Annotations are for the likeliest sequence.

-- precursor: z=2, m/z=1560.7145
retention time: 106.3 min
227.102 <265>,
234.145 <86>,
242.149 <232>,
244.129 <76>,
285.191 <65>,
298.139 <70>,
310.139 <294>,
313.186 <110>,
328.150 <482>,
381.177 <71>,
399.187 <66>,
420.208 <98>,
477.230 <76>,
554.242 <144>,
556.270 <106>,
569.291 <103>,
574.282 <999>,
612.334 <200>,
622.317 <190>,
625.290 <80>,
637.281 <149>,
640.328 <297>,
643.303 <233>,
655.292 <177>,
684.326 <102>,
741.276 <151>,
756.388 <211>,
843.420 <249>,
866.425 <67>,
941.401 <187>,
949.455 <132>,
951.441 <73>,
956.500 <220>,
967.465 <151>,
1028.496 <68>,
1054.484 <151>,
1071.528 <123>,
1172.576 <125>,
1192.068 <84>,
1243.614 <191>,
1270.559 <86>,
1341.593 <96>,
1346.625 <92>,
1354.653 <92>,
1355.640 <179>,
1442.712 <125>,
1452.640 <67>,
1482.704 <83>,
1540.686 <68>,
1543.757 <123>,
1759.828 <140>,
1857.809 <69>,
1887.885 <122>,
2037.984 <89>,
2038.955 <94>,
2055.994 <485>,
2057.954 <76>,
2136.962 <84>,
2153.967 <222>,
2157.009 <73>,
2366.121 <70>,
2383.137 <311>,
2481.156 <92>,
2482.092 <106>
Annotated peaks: 234.145 is y2 +SK; 420.208 is y4 +GE; 477.230 is y5 +G; 574.282 is y6 +P; 741.276 is y7 +S[Phospho]; 941.401 is y9 +SL; 1054.484 is y10 +L; 1270.559 is y12 +TD; 1341.593 is y13 +A; 1540.686 is y15 +AQ; 1857.809 is y18 +SET; 2153.967 is y22; 242.149 is b3 +AGL; 313.186 is b4 +A; 640.328 is b7 +PET; 866.425 is b9 +PE; 967.465 is b10 +T; 556.270 is y6-H2O; 643.303 is y7-H3PO4; 756.388 is y8-H3PO4; 843.420 is y9-H3PO4; 956.500 is y10-H3PO4; 1071.528 is y11-H3PO4; 1172.576 is y12-H3PO4; 1243.614 is y13-H3PO4; 1442.712 is y15-H3PO4; 1543.757 is y16-H3PO4; 1759.828 is y18-H3PO4; 1887.885 is y20-H3PO4; 2055.994 is y22-H3PO4; 1028.496 is y22-H3PO4^2+; 2157.009 is y23-H3PO4; 2383.137 is y25-H3PO4; 1192.068 is y25-H3PO4^2+; 1355.640 is y28-H3PO4^2+; 622.317 is b7-H2O; 949.455 is b10-H2O; 285.191 is a4; 612.334 is a7; 227.102 is int(PE); 298.139 is int(APE); 310.139 is int(PET-H2O); 328.150 is int(PET); 399.187 is int(APET); 554.242 is int(PETPE); 655.292 is int(PETPET)
Putative peptide: AGLAPETPETPAGASETAQATDLSLS[Phospho]PGGESK (confident)
PTMs: phosphorylation on S26; Monoisotopic mass: 3119.4184 Da; Error: -1.3 ppm; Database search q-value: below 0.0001; Residues whose order the peaks leave open: A1-L3, P5-T7, P8-E9, P11-A14, S15-T17, A18-Q19, T21-D22, S24-L25, G29-E30, S31-K32

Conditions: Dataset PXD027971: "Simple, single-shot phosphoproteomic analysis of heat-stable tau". Species in the dataset: Macaca mulatta and Rattus norvegicus. Recorded for this sample: material: dorsolateral prefrontal cortex; time: 15.5 years of age; age group: young; extract: heat-stable fraction, TiO2 phosphopeptide enrichment. The proteins underwent trypsin digestion. Data acquired on Q Exactive.